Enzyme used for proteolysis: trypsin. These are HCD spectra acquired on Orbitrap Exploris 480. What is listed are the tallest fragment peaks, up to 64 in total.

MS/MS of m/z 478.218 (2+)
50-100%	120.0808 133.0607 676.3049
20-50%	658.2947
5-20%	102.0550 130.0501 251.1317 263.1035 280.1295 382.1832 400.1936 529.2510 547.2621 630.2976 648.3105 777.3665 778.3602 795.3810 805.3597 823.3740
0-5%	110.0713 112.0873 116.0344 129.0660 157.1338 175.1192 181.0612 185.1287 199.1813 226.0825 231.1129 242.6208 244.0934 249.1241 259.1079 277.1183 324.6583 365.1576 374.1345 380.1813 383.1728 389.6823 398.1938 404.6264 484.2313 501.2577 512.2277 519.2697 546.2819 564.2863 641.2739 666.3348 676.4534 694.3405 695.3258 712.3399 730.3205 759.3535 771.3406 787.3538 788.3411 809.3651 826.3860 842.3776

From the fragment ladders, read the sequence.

The precursor's neutral mass is 954.421 Da, given m/z 478.218 and charge 2+.

The y series is read from the C-terminus and starts from water plus a proton (19.018):
y1 133.0607: +114.0429 = N
y2 280.1295: +147.0688 = F
y ion 712.3399: +432.2104 = a gap that this step does not resolve
y ion 826.3860: +114.0461 = N
Remainder from the last y ion to MH+: 129.04 = E

We read the b series from the N-terminus, starting from a proton (1.007):
b2 244.0934: +243.0861 = a mass that would fit D + Q, or E + N, or G + W
b3 400.1936: +156.1002 = R
b4 547.2621: +147.0685 = F
b5 676.3049: +129.0428 = E
b6 823.3740: +147.0691 = F
From the final b ion to the full peptide (MH+, water subtracted): 114.04 = N

We match the spectrum to ENRFEFN, calculated mass 954.420 Da.

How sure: 99%
Assigned peaks:
ion	m/z
a1	102.0550
imm(R-17)	112.0873
y1-17	116.0344
imm(F)	120.0808
y1	133.0607
b2-18	226.0825
b2	244.0934
int(FE-28)	249.1241
int(FE-18)	259.1079
y2-17	263.1035
int(FE)	277.1183
y2	280.1295
b3-18	382.1832
b3	400.1936
a4	519.2697
b4-18	529.2510
b4	547.2621
a5	648.3105
b5-18	658.2947
b5	676.3049
y5	712.3399
a6	795.3810
b6-18	805.3597
y6-17	809.3651
b6	823.3740
y6	826.3860